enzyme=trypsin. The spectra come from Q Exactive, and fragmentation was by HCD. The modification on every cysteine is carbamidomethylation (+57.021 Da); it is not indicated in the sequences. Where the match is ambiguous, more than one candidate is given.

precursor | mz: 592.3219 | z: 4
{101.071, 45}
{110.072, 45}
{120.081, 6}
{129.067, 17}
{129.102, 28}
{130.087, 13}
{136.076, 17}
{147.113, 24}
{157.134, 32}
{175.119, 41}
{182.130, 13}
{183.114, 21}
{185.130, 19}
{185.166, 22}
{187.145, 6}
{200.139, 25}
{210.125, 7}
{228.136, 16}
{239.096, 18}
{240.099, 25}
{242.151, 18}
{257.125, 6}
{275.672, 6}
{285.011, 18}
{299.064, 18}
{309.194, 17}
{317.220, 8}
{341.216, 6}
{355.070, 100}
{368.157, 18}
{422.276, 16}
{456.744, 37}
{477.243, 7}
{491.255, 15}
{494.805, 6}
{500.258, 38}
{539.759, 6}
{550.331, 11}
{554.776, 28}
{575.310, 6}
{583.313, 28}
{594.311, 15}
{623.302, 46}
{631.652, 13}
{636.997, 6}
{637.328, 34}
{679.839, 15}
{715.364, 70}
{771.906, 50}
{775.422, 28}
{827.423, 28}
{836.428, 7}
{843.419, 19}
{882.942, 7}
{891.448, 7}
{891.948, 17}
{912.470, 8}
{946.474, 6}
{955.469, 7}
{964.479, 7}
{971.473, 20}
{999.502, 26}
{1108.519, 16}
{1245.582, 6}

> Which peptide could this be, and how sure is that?
QVVIQQQIAIHHQQQFQHR
Confidence: 0.99

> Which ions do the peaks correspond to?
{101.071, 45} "a1"
{110.072, 45} "immonium H"
{120.081, 6} "immonium F"
{129.067, 17} "?"
{129.102, 28} "?"
{130.087, 13} "?"
{136.076, 17} "?"
{147.113, 24} "?"
{157.134, 32} "IA-CO internal"
{175.119, 41} "y1"
{182.130, 13} "?"
{183.114, 21} "?"
{185.130, 19} "IA internal"
{185.166, 22} "?"
{187.145, 6} "?"
{200.139, 25} "a2"
{210.125, 7} "b2-H2O"
{228.136, 16} "b2"
{239.096, 18} "?"
{240.099, 25} "?"
{242.151, 18} "IQ internal"
{257.125, 6} "QQ internal"
{275.672, 6} "?"
{285.011, 18} "?"
{299.064, 18} "?"
{309.194, 17} "b3-H2O"
{317.220, 8} "?"
{341.216, 6} "VIQ internal"
{355.070, 100} "?"
{368.157, 18} "?"
{422.276, 16} "b4-H2O"
{456.744, 37} "?"
{477.243, 7} "y11^3+"
{491.255, 15} "?"
{494.805, 6} "?"
{500.258, 38} "?"
{539.759, 6} "?"
{550.331, 11} "b5-H2O"
{554.776, 28} "y8^2+"
{575.310, 6} "?"
{583.313, 28} "?"
{594.311, 15} "?"
{623.302, 46} "y9^2+"
{631.652, 13} "?"
{636.997, 6} "?"
{637.328, 34} "?"
{679.839, 15} "y10^2+"
{715.364, 70} "y5"
{771.906, 50} "y12^2+"
{775.422, 28} "?"
{827.423, 28} "y13-NH3^2+"
{836.428, 7} "?"
{843.419, 19} "y6"
{882.942, 7} "?"
{891.448, 7} "y14-NH3^2+"
{891.948, 17} "?"
{912.470, 8} "?"
{946.474, 6} "?"
{955.469, 7} "y15-NH3^2+"
{964.479, 7} "?"
{971.473, 20} "y7"
{999.502, 26} "?"
{1108.519, 16} "y8"
{1245.582, 6} "y9"

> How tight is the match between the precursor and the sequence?
With a calculated m/z of 592.3202, the error comes to +2.9 ppm.

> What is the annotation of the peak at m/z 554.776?
m/z: 554.776 | Ion: y8^2+ | Description: the last 8 residues (HQQQFQHR), charge 2+